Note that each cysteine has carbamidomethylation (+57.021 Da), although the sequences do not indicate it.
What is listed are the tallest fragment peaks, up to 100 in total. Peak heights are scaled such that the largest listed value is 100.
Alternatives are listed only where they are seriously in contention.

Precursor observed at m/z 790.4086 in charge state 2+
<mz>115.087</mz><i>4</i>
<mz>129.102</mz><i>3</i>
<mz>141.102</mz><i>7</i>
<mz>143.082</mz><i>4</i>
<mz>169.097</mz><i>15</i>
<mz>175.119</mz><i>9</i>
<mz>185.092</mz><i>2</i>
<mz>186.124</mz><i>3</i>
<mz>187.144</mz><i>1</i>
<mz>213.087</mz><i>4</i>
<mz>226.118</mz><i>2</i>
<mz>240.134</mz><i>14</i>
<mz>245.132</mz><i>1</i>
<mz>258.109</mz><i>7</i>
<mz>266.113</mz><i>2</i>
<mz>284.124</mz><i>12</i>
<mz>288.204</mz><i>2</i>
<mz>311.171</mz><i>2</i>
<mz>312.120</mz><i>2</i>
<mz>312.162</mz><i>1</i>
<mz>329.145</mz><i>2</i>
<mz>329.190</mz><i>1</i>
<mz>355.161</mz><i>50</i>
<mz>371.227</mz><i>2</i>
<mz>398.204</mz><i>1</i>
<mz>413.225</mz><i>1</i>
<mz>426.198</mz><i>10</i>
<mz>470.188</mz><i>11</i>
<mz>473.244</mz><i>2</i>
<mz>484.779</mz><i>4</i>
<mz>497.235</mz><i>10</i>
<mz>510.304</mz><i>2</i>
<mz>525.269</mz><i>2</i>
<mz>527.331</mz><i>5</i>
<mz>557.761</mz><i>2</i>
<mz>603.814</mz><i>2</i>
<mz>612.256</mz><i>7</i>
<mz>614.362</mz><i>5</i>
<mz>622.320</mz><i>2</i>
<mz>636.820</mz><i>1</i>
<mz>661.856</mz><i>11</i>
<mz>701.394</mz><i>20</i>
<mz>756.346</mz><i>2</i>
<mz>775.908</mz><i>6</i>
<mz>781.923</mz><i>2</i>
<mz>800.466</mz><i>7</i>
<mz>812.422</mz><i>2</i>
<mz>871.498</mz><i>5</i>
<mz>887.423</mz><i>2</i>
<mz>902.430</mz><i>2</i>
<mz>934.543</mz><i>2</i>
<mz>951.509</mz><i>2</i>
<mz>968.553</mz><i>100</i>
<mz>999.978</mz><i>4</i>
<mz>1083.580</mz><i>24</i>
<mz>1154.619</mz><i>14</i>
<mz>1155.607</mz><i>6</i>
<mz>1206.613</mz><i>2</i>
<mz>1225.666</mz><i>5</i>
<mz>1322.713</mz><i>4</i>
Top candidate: AADPAADPAVSSPAALR
Estimated confidence: 0.99
Modifications: none
Formula: C67H110N20O24
Error: +1.6 ppm
Explained intensity: 82%
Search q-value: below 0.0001
From protein: Uncharacterized protein (FRAAL4239, Q0RHZ2)
Location: 75-91
Measured neutral mass: 1578.803 Da
Assignments:
mz,ion
115.087,a2
141.102,int. PA-CO
143.082,b2
169.097,int. PA
175.119,y1
185.092,int. SP
213.087,int. DP
240.134,int. PAA
258.109,b3
284.124,int. ADP
288.204,y2
355.161,b4
398.204,a5
426.198,b5
484.779,y10^2
497.235,b6
510.304,y5-NH3
527.331,y5
612.256,b7
614.362,y6
661.856,y14^2
701.394,y7
800.466,y8
871.498,y9
968.553,y10
1083.580,y11
1154.619,y12
1225.666,y13
1322.713,y14

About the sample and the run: The sample was obtained from Frankia alni ACN14a. The protein sample was treated with trypsin for digestion. Mass spectrometer used: Q Exactive.